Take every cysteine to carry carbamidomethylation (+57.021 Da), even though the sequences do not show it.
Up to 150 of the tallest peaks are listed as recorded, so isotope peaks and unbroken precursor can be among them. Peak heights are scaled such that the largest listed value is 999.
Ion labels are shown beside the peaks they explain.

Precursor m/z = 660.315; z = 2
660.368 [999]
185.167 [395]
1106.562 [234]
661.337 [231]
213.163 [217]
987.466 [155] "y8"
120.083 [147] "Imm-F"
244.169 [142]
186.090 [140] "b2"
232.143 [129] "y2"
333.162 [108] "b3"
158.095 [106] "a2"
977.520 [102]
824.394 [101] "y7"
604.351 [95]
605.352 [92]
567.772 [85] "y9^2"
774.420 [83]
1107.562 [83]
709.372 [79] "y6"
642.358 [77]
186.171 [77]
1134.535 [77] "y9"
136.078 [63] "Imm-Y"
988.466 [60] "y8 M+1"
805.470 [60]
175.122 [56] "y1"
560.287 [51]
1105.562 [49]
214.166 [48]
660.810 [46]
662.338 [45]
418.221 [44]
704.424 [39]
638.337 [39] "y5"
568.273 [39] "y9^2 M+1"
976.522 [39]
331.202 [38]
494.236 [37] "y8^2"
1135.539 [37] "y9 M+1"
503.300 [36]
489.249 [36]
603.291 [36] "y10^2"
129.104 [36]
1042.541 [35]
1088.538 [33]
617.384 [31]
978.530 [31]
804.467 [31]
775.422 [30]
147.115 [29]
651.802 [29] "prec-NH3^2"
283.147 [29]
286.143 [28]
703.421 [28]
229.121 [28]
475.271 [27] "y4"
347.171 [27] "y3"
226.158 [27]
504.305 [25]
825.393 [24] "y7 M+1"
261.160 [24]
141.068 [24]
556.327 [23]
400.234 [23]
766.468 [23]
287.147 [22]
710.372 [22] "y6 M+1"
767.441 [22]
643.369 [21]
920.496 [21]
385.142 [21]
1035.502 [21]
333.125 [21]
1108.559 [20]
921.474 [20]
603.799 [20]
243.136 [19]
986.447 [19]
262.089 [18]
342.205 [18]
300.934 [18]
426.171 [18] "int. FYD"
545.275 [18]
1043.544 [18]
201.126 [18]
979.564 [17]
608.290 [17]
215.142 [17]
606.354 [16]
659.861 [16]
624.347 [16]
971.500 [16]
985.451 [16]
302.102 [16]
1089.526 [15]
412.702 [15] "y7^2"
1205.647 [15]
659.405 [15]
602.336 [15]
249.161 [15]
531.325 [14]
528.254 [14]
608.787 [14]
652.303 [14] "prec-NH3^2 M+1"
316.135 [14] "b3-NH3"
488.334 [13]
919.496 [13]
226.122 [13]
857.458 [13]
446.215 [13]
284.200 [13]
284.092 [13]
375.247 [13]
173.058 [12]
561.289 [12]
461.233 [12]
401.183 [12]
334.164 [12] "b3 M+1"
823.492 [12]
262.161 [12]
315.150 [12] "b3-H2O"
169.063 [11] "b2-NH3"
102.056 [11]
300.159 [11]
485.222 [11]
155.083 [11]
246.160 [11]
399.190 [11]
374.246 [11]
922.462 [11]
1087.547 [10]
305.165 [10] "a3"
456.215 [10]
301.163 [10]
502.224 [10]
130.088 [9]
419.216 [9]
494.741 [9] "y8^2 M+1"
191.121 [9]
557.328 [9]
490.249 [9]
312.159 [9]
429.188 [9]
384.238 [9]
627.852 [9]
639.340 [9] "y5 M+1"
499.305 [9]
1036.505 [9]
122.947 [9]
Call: NAFYDAYKDGR, confident
Calculated monoisotopic mass: 1318.5942 Da
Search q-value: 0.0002
Source protein: DNA polymerase I (polA, A0AAW9K2K1)
Measured neutral mass: 1318.615 Da
Order not shown by the fragments: none
Likely interfering peptide: LVEGDTVTGTVAR/2 at m/z 659.36, with 213.163: b2, 246.160: y2, 342.205: b3, 503.300: y5, 604.351: y6, 703.421: y7, 804.467: y8, 919.496: y9, 976.522: y10, 1105.562: y11

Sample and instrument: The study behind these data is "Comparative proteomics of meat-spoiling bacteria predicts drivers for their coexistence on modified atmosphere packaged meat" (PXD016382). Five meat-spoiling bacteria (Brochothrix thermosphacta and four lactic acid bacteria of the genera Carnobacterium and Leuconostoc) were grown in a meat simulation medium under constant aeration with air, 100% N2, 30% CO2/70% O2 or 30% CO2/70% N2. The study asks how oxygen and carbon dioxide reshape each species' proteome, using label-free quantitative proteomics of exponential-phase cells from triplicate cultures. Protein digestion was performed with trypsin. Fragmentation by HCD; spectra measured on Q Exactive HF-X.